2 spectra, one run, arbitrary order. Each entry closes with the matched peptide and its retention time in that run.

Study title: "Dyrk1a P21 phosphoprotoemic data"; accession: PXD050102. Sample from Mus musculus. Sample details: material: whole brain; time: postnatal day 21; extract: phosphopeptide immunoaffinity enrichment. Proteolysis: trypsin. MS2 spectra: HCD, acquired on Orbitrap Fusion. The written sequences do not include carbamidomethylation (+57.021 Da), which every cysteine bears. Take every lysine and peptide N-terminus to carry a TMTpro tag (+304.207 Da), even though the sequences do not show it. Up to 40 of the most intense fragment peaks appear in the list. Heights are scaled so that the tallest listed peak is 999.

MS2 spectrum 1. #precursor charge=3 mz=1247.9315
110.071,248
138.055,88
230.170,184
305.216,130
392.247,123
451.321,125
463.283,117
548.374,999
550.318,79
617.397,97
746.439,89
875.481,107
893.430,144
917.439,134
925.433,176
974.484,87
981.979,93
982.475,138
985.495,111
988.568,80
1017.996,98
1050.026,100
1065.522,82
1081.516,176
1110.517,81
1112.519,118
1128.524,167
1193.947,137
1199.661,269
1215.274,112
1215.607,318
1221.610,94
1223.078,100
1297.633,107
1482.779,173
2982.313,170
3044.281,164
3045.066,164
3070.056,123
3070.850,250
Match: SASM[+15.9949]NESTPTGITDHIAQGPEPNLEES[+79.9663]PK [99%]
Fragment ions:
110.071 immonium H
305.216 tag ion
392.247 b(1)
451.321 y(1)
463.283 b(2)
548.374 y(2)
550.318 b(3)
617.397 y(3)-H3PO4
746.439 y(4)-H3PO4
875.481 y(5)-H3PO4
925.433 b(15)++
981.979 b(16)++
982.475 b(16)++ isotope
988.568 y(6)-H3PO4
1081.516 b(18)++
1110.517 b(8)-H2O
1128.524 b(8)
1199.661 y(8)-H3PO4
1215.274 p-H3PO4+++
1215.607 p-H3PO4+++ isotope
1223.078 b(21)++
1297.633 y(8)
1482.779 y(11)-H3PO4
Eluted at 88.9 min

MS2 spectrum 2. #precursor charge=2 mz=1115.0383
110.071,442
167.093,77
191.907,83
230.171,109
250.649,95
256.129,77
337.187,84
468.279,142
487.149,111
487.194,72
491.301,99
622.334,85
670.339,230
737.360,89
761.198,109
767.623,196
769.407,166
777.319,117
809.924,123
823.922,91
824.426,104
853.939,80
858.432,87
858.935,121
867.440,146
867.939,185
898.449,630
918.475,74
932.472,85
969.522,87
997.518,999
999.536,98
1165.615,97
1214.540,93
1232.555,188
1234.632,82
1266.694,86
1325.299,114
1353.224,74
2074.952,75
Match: YSDVEVPASVTGHSFASDG [99%]
Fragment ions:
110.071 immonium H
256.129 internal-PAS
468.279 b(1)
670.339 b(3)
769.407 b(4)
777.319 y(8)
823.922 b(13)++
824.426 b(13)++ isotope
858.432 b(14)-H2O++
858.935 b(14)-H2O++ isotope
867.440 b(14)++
867.939 b(14)++ isotope
898.449 b(5)
969.522 a(6)
997.518 b(6)
1165.615 b(8)
1214.540 y(13)-H2O
1232.555 y(13)
1234.632 b(9)-H2O
Eluted at 86.0 min